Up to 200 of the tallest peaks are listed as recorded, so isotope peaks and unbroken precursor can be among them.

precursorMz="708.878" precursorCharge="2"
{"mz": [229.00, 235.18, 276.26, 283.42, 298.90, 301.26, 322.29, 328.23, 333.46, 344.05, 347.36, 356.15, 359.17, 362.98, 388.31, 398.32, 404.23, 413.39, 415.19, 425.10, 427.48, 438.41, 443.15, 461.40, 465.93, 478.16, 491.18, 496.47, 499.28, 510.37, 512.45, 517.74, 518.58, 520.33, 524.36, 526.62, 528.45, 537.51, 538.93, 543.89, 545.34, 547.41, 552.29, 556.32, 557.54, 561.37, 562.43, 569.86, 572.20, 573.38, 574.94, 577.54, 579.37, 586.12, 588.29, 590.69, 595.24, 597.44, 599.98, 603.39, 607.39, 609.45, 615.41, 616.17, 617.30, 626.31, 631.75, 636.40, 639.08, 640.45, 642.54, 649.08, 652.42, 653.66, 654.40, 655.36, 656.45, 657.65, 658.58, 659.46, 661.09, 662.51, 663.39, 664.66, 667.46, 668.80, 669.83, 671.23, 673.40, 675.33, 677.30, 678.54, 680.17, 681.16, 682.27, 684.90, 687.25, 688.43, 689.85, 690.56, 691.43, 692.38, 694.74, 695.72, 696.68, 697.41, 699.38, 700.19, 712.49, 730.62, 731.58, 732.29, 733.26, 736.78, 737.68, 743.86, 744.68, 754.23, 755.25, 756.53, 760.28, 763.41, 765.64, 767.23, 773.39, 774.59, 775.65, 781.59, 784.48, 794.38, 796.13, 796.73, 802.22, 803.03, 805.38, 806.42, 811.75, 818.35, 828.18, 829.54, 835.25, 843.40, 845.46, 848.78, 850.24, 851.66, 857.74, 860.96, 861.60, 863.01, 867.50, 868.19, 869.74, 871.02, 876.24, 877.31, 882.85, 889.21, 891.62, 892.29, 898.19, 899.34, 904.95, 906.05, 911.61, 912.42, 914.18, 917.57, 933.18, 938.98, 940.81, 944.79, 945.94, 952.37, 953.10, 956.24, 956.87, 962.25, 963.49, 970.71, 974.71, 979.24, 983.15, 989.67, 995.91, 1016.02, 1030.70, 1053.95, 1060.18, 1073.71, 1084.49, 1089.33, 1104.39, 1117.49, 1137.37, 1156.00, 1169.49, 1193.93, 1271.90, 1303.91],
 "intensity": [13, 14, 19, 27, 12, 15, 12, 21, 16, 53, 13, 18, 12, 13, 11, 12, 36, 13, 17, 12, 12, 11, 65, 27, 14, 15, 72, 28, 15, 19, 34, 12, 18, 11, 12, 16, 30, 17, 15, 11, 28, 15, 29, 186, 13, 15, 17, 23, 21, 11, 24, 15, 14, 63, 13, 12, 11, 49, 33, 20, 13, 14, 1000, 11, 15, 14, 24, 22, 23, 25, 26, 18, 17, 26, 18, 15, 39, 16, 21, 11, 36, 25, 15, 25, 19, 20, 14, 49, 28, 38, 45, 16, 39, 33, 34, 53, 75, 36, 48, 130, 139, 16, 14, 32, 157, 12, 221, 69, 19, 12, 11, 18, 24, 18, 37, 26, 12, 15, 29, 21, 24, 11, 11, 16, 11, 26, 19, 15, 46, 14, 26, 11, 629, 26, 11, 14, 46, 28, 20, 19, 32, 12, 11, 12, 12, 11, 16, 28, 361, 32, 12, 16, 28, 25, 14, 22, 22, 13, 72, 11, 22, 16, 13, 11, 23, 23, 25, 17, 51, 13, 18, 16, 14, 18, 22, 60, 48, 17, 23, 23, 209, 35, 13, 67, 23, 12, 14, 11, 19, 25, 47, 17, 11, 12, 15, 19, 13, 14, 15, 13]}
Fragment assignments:
404.23,y4+
461.40,y5+
615.41,y7+
861.60,y9+
974.71,y10+
1073.71,y11+
344.05,b3+
556.32,b5+
802.22,b7+
1084.49,b11+
784.48,b7-H2O+
675.33,a6+
699.38,prec-H2O++
803.03,b7+ isotope
Possible peptides:
* DLDVLFVPGGAGTR (prob. 99%)
Modifications: none
Formula: C63H101N17O20
Calculated monoisotopic mass: 1415.7409 Da
Intensity explained: 40%
Bonds covered: 7 of 13
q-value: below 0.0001
Measured neutral mass: 1415.741 Da
Order taken from the database: D1-D3, F6-V7, P8-G9, G12-R14

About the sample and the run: The sample derives from Verticillium longisporum. Experimental condition: strain: Vl43; material: culture supernatant (exoproteome); medium: simulated xylem medium; time: 4 days in test medium after 4 days pre-culture. Enzyme: trypsin. Instrument: LTQ Orbitrap Velos; fragmentation: CID. The fragment scans are low resolution (about ±0.5 m/z).